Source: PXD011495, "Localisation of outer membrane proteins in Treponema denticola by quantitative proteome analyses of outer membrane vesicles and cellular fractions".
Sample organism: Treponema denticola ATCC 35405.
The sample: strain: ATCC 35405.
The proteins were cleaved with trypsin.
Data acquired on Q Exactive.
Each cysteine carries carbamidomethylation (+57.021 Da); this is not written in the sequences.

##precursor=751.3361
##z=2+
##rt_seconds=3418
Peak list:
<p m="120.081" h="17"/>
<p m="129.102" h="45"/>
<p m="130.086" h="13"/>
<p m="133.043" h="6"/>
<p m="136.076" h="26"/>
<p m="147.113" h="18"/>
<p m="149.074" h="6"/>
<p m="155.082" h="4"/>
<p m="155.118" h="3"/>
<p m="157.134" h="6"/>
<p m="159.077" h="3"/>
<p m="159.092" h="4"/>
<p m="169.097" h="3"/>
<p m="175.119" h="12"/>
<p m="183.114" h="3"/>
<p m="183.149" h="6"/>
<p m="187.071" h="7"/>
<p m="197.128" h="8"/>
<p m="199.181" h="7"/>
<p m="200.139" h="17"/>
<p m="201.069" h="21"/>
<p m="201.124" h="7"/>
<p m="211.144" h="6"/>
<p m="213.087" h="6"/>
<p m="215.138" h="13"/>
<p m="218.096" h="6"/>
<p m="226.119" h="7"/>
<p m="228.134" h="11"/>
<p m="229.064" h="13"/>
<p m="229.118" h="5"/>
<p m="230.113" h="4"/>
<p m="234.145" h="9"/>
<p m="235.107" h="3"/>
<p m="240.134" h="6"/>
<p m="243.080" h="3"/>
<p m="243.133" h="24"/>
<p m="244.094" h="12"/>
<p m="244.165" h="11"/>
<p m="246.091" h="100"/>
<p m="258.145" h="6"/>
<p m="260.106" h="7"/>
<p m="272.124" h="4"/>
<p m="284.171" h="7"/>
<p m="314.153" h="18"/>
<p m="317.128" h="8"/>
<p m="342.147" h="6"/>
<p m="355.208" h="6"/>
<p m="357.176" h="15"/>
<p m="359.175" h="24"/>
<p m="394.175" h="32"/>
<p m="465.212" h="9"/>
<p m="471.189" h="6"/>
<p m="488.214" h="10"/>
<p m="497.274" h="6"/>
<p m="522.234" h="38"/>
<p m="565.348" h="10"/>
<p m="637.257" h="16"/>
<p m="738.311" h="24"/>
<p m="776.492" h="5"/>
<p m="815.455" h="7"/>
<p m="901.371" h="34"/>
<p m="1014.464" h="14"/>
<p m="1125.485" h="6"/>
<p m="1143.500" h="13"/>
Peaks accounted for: 246.091: b2, 129.102: y1-H2O, 522.234: y5, 901.371: y8, 394.175: y3, 136.076: Y immonium, 738.311: y7, 359.175: b3, 243.133: int IE, 147.113: y1, 200.139: int NI-CO, 637.257: y6, 357.176: int NIE, 1014.464: y9, 215.138: int IE-CO, 130.086: y1-NH3, 229.064: b2-NH3, 1143.500: y10, 244.094: int DGA, 228.134: int NI, 488.214: b4, 234.145: y2, 465.212: y4, 342.147: b3-NH3, 133.043: C(cam) immonium, 471.189: b4-NH3, 218.096: a2, 1125.485: y10-H2O
Candidate: MNIEIYTDGACSK - 99%
Mods: only the fixed ones | Calculated monoisotopic mass: 1500.6589 Da | Error: -0.8 ppm | Intensity explained: 69% | Bond coverage: 11 of 12 | Measured neutral mass: 1500.658 Da